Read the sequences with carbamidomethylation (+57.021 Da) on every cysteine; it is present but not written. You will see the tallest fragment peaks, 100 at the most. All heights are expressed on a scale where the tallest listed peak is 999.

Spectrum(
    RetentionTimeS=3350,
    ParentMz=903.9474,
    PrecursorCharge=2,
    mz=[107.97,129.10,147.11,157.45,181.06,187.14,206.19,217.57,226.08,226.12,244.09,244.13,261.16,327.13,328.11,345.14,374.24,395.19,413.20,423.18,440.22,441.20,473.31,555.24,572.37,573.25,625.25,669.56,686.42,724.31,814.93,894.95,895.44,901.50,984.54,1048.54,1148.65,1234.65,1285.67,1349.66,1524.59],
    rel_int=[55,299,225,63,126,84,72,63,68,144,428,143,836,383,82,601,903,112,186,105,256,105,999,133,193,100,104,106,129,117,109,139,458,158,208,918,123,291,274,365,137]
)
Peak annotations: 147.11: y(1) +K; 261.16: y(2) +N; 374.24: y(3) +L; 473.31: y(4) +V; 572.37: y(5) +V; 686.42: y(6) +N; 901.50: y(8) +NT; 1048.54: y(9) +M(ox); 1234.65: y(11) +SV; 1349.66: y(12) +D; 244.09: b(2) +QD; 345.14: b(3) +T; 573.25: b(5) +ID; 129.10: y(1)-H2O; 244.13: y(2)-NH3; 984.54: y(9)-CH4SO; 1285.67: y(12)-CH4SO; 226.08: b(2)-H2O; 327.13: b(3)-H2O; 328.11: b(3)-NH3; 440.22: b(4)-H2O; 441.20: b(4)-NH3; 555.24: b(5)-H2O; 894.95: precursor-H2O²⁺; 895.44: precursor-NH3²⁺
Ranking:
1) QDTIDSVM(ox)NTNVVLNK - 99%
Mods: oxidation on M8
Precursor error: -1.5 ppm
Intensity explained: 84%
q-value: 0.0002
Organism: Drosophila melanogaster
Residues the ladder does not order: Q1-D2, S6-V7, N9-T10

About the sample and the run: The sample comes from Drosophila melanogaster. Recorded for this sample: strain: w1118; material: sperm from seminal vesicles; time: 7 days old; medium: cornmeal medium. Proteolysis: trypsin. The spectra were recorded on Q Exactive.